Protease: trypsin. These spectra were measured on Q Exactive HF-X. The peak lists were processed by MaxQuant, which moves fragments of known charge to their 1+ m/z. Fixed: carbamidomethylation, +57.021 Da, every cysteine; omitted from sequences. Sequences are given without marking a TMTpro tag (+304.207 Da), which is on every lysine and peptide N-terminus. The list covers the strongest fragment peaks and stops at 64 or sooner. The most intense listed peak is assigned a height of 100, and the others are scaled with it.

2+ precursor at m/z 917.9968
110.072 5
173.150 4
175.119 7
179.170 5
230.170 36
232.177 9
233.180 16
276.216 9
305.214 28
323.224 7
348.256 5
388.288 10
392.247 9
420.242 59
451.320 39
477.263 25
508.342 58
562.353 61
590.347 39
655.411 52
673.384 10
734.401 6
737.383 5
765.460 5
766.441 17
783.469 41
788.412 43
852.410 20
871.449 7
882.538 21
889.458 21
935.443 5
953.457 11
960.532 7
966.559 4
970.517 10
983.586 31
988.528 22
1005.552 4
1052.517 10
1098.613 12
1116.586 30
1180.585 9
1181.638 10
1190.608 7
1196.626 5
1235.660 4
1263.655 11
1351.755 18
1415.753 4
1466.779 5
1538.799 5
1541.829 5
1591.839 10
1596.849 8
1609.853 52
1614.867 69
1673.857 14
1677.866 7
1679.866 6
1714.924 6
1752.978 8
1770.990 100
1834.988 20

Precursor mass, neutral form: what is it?
1833.979 Da, i.e. (m/z − 1.00728) × 2.

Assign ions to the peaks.
- 562.353: a3
- 420.242: b1
- 508.342: y2
- 655.411: y3
- 788.412: b5-CH4SO
- 783.469: y4
- 451.320: y1
- 590.347: b3
- 983.586: y6
- 1116.586: b8-CH4SO
- 305.214: cleaved tag
- 477.263: b2
- 988.528: b7-CH4SO
- 882.538: y5
- 889.458: b6-CH4SO
- 852.410: b5
- 1834.988: prec
- 1351.755: y10-CH4SO
- 766.441: y4-NH3
- 1098.613: y7
- 953.457: b6
- 1263.655: b9-CH4SO
- 673.384: b4-CH4SO
- 1052.517: b7
- 392.247: a1
- 1180.585: b8
- 935.443: b6-H2O
- 765.460: y4-H2O
- 737.383: b4
- 966.559: y6-NH3
- 1415.753: y10

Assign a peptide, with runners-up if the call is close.
N(+0.98)GIM(+15.99)DTVQFGK (confidence 99%)

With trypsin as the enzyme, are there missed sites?
None were missed.

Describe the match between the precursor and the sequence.
A theoretical m/z of 917.9969 puts the error at -0.1 ppm.

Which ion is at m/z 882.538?
Identity of m/z 882.538: y5 - the last 5 residues (VQFGK), charge 1+.

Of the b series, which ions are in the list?
b1, b2, b3, b4, b5, b6, b7 and b8.